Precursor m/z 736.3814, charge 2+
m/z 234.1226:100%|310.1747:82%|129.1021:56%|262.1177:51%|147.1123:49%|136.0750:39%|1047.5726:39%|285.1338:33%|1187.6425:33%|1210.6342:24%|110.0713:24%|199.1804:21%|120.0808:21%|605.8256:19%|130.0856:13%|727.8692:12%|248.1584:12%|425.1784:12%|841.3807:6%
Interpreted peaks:
- 234.1226: a2
- 310.1747: y2
- 129.1021: y1-H2O
- 262.1177: b2
- 147.1123: y1
- 136.0750: Imm-Y
- 1047.5726: y9
- 1210.6342: y10
- 120.0808: Imm-F
- 605.8256: y10++
- 130.0856: y1-NH3
- 727.8692: p-NH3++
- 425.1784: b3
Hits: {"NFYGKDNPLIYK": "90%"}
PTMs: none
Calculated monoisotopic mass: 1470.7507 Da
Precursor mass error: -1.7 ppm
Intensity explained: 80%
Cleavages seen: 4 of 11
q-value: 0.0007
Taxon: Pseudomonas putida
Residues whose order the peaks leave open: N1-F2, G4-I10

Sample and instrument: Sampled organism(s): Pseudomonas putida KT2440. Experimental condition: strain: PaW85 (KT2440 isogenic); material: whole cells; genotype: rluA deletion; medium: M9 glucose + casamino acids; time: mid-log phase. The enzyme used for digestion was trypsin. The peptides were measured on LTQ Orbitrap XL.